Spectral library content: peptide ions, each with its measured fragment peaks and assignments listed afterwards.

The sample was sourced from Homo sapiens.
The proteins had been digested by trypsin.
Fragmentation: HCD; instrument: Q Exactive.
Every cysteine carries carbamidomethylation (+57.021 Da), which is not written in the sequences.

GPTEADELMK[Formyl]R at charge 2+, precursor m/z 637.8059
{102.054, 4} imm E
{110.071, 4}
{120.081, 3}
{127.086, 58} a2
{129.102, 4}
{133.086, 4}
{136.075, 4}
{155.081, 55} b2
{171.112, 4} internal PT-CO
{173.091, 4}
{175.118, 27} y1
{181.096, 5} internal PT-H2O
{187.070, 4} internal AD
{187.143, 6}
{199.107, 6} internal PT
{203.102, 4} internal TE-CO
{210.123, 9}
{211.107, 8}
{212.102, 3}
{213.086, 9} internal TE-H2O
{215.139, 5}
{220.107, 3}
{228.134, 10} a3
{231.096, 8} internal TE
{238.117, 25} b3-H2O
{256.128, 41} b3
{284.122, 5}
{288.202, 5}
{310.139, 3} internal PTE-H2O
{322.138, 3}
{328.147, 5} internal PTE
{331.207, 14} y2
{339.165, 6}
{341.145, 4}
{349.149, 8}
{357.174, 7} a4
{367.159, 25} b4-H2O
{385.169, 14} b4
{420.188, 4}
{428.212, 5} a5
{438.196, 14} b5-H2O
{456.208, 8} b5
{462.247, 30} y3
{551.761, 16} y9-H2O 2+
{571.233, 5} b6
{573.333, 6}
{575.331, 31} y4
{609.294, 12} y10 2+
{619.794, 4}
{624.312, 4}
{628.797, 11} p-H2O 2+
{674.380, 3}
{686.360, 3} y5-H2O
{695.341, 3}
{704.372, 39} y5
{706.371, 4}
{787.464, 30}
{796.380, 3}
{819.398, 76} y6
{890.435, 100} y7
{1001.463, 7} y8-H2O
{1019.478, 54} y8
{1102.517, 3} y9-H2O
{1120.528, 50} y9
Confidence in the match: highly likely, 90%